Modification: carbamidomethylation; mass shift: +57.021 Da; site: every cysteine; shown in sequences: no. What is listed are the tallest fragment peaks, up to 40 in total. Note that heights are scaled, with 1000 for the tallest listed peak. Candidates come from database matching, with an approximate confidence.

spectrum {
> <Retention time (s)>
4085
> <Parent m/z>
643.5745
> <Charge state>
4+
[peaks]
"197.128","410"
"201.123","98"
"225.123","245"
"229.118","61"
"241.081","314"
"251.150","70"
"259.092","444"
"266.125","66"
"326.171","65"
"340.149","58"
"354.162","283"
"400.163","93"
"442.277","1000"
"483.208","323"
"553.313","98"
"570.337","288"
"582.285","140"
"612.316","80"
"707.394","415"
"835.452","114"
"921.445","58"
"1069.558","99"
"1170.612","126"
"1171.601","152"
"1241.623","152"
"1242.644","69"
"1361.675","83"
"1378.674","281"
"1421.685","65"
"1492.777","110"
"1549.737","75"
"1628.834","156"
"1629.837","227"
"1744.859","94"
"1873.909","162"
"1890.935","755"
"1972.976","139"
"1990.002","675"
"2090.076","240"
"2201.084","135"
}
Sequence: [Gln->pyro-Glu]-QLEEVVFDHLHATAYQHQPLGR
Reliability: firm
Modifications: cyclisation to pyroglutamate on the N-terminus | Elemental formula: C116H171N33O34 | Monoisotopic mass: 2570.2666 Da | Bond coverage: 13 of 21 | From protein: mitochondrial processing peptidase (SMACR_05811, A0A8S8ZMY7) | Residues: 106-127 | Organism: Sordaria macrospora
Ions assigned:
442.277  y4
570.337  y5
707.394  y6
835.452  y7
1069.558  y9
1170.612  y10
1241.623  y11
1628.834  y14
1890.935  y16
1990.002  y17
225.123  b2
354.162  b3
483.208  b4
582.285  b5
553.313  y5-NH3
612.316  y11-H2O(2+)
1361.675  y12-NH3
1873.909  y16-NH3
1972.976  y17-NH3
2201.084  y19-NH3
197.128  a2
326.171  a3
201.123  internal EV-CO
229.118  internal EV
241.081  internal EE-H2O
251.150  internal HL
259.092  internal EE
266.125  internal QH
400.163  internal FDH
1629.837  y14 iso1

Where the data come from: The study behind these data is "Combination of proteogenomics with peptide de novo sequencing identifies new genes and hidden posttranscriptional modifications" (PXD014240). Sample origin: Sordaria macrospora. The sample: strain: R19027 (wild type); genotype: wild type; genome: PRJNA391581; material: mycelium; time: 7 days; medium: BMM liquid medium; method: trypsin digestion, pH 8. Digested with trypsin.